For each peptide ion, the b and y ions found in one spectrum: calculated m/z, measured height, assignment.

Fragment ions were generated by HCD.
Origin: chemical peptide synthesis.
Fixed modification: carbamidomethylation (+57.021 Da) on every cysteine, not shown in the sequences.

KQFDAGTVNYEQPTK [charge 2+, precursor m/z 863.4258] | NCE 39
	147.113=0.24 "y1"
	248.160=0.35 "y2"
	257.161=0.20 "b2"
	345.213=1.00 "y3"
	404.229=0.10 "b3"
	473.272=0.09 "y4"
	519.256=0.09 "b4"
	590.293=0.04 "b5"
	602.314=0.11 "y5"
	748.362=0.09 "b7"
	765.378=0.10 "y6"
	847.431=0.05 "b8"
	879.421=0.11 "y7"
	961.474=0.10 "b9"
	978.489=0.05 "y8"
	1136.558=0.10 "y10"
	1207.595=0.03 "y11"
	1322.622=0.04 "y12"
	1469.691=0.03 "y13"

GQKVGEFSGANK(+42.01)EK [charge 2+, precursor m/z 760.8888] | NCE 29
	147.113=0.05 "y1"
	186.087=0.14 "b2"
	276.155=0.02 "y2"
	314.182=0.12 "b3"
	413.251=0.47 "b4"
	446.261=0.07 "y3"
	470.272=0.06 "b5"
	560.304=0.06 "y4"
	599.315=0.07 "b6"
	623.315=0.02 "b12^2+"
	631.341=0.03 "y5"
	668.349=0.52 "y12^2+"
	687.836=0.02 "b13^2+"
	688.362=0.13 "y6"
	732.378=0.02 "y13^2+"
	775.394=0.21 "y7"
	922.463=0.27 "y8"
	1051.505=0.12 "y9"
	1108.527=1.00 "y10"
	1207.595=0.53 "y11"
	1335.690=0.10 "y12"
	1374.665=0.03 "b13"

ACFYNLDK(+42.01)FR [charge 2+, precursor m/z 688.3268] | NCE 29
	175.119=0.10 "y1"
	232.075=0.72 "b2"
	322.187=0.11 "y2"
	379.143=0.28 "b3"
	492.293=0.22 "y3"
	499.259=0.01 "y7^2+"
	542.207=0.02 "b4"
	572.793=0.02 "y8^2+"
	607.320=0.53 "y4"
	652.808=0.04 "y9^2+"
	656.250=0.02 "b5"
	720.404=0.33 "y5"
	769.334=0.03 "b6"
	834.447=0.76 "y6"
	997.510=0.87 "y7"
	1144.579=1.00 "y8"

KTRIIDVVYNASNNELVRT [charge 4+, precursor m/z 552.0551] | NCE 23
	120.066=0.32 "y1"
	276.167=0.43 "y2"
	366.206=0.07 "y6^2+"
	375.235=0.57 "y3"
	401.568=0.14 "b10^3+"
	413.761=0.04 "b7^2+"
	423.227=0.14 "y7^2+"
	425.247=0.21 "b11^3+"
	454.258=0.07 "b12^3+"
	463.295=0.32 "b8^2+"
	466.743=0.11 "y8^2+"
	488.319=0.93 "y4"
	530.286=0.29 "b14^3+"
	544.827=0.43 "b9^2+"
	573.300=0.29 "b15^3+"
	601.848=0.96 "b10^2+"
	617.362=0.39 "y5"
	637.367=0.86 "b11^2+"
	680.883=1.00 "b12^2+"
	696.052=0.11 "b18^3+"
	731.405=0.29 "y6"
	737.904=0.32 "b13^2+"
	794.926=0.25 "b14^2+"
	845.448=0.29 "y7"
	859.447=0.25 "b15^2+"
	925.583=0.07 "b8"
	932.480=0.11 "y8"

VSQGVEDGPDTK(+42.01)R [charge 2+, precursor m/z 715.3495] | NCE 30
	175.119=0.10 "y1"
	187.108=0.07 "b2"
	315.166=0.03 "b3"
	345.224=0.07 "y2"
	372.188=0.30 "b4"
	446.272=0.21 "y3"
	471.256=0.09 "b5"
	480.225=0.02 "y8^2+"
	558.270=0.01 "y10^2+"
	561.299=0.03 "y4"
	600.299=0.03 "b6"
	622.299=0.18 "y11^2+"
	658.352=0.25 "y5"
	665.815=0.10 "y12^2+"
	715.373=1.00 "y6"
	772.347=0.01 "b8"
	830.400=0.55 "y7"
	959.443=0.96 "y8"
	1058.511=0.19 "y9"
	1115.533=0.67 "y10"
	1243.591=0.04 "y11"
	1330.623=0.03 "y12"